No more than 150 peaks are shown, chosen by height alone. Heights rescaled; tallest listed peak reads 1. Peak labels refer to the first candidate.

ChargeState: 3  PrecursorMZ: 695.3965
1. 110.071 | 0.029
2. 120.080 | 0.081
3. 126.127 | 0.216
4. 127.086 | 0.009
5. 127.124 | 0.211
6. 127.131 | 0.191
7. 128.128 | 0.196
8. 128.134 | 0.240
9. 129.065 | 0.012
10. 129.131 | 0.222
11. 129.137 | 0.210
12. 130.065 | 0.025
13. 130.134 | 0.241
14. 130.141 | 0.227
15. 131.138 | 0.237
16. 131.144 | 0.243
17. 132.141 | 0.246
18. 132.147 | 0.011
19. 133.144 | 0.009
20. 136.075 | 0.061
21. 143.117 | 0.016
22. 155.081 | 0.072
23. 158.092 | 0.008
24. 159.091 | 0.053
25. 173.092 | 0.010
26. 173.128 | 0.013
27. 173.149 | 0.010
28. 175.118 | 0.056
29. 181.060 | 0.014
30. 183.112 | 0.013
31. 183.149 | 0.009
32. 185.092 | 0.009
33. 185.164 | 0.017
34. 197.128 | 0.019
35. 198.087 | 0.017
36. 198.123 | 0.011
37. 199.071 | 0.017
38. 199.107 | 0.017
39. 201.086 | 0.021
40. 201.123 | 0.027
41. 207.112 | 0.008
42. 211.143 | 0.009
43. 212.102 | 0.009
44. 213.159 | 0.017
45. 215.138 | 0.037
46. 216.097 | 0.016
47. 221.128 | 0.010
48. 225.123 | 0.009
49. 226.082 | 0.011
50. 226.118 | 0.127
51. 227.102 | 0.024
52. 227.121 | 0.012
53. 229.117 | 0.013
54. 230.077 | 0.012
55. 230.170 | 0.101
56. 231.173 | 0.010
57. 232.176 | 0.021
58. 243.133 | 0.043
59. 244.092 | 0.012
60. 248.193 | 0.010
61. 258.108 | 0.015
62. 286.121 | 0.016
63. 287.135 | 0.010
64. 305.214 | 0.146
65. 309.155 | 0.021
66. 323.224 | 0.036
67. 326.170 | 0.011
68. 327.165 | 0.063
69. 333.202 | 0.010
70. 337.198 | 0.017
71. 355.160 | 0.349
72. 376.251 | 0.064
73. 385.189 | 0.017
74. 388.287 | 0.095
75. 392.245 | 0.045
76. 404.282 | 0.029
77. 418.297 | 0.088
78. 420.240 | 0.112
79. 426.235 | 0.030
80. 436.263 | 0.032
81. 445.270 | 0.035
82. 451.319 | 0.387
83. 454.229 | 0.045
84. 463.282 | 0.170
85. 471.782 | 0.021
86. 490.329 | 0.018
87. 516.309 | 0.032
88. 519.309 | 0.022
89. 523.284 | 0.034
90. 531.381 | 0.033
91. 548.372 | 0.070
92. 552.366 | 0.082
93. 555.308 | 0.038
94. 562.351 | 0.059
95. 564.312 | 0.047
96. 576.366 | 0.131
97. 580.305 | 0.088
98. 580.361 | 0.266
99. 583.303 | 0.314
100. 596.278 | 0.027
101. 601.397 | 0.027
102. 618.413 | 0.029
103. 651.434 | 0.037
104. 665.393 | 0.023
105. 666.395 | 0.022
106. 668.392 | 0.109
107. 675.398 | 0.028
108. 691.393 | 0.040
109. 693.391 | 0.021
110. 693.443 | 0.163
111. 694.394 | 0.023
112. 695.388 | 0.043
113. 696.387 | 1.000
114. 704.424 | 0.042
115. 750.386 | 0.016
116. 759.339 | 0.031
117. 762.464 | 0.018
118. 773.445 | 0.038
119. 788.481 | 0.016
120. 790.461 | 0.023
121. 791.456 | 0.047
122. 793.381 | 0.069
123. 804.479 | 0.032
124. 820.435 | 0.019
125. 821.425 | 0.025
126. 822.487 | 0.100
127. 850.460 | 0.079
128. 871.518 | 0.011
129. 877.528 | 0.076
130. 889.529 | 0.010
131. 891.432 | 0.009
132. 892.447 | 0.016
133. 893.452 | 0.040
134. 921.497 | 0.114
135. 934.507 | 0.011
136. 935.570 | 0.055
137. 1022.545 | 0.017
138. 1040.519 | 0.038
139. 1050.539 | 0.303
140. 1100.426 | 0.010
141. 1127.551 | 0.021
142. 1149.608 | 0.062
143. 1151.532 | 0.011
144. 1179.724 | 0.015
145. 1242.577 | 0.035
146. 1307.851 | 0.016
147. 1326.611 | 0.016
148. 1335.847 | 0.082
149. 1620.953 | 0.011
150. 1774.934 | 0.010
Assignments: y1 451.319; y2 580.361; y3 693.443; y4 822.487; y5 935.570; b1 420.240; b2 583.303; b5 850.460; b6 921.497; b7 1050.539; b8 1149.608; y2-H2O 562.351; y4-H2O 804.479; a1 392.245; a2 555.308; a3 668.392; a7 1022.545; int. PGA 226.118; int. GAE 258.108; int. PGAE 355.160; int. PGAEV 454.229; imm(Y) 136.075; intact tag 305.214; tag reporter 126.127; tag reporter 127.124; tag reporter 127.131; tag reporter 128.128; tag reporter 128.134; tag reporter 129.131; tag reporter 129.137; tag reporter 130.134; tag reporter 130.141; tag reporter 131.138; tag reporter 131.144; tag reporter 132.141; tag reporter 132.147; tag reporter 133.144; int. PGA iso1 227.121
Possible peptides: {"[TMTpro]-DYIPGAEVLELEK[TMTpro]": 0.99}
Modifications: a TMTpro tag on the N-terminus and a TMTpro tag on K13
Matched intensity: 57%
From protein: Protein SDA1 homolog (Sdad1, Q80UZ2)
Protein positions: 474-486
Precursor neutral mass: 2083.168 Da
Order not fixed by the main ion series: I3-G5

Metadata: Organism of origin: Mus musculus. Experimental condition: material: chondrocytes; extract: total protein (unenriched); fraction: 11. The digesting enzyme was trypsin. The spectra were recorded on Orbitrap Fusion Lumos.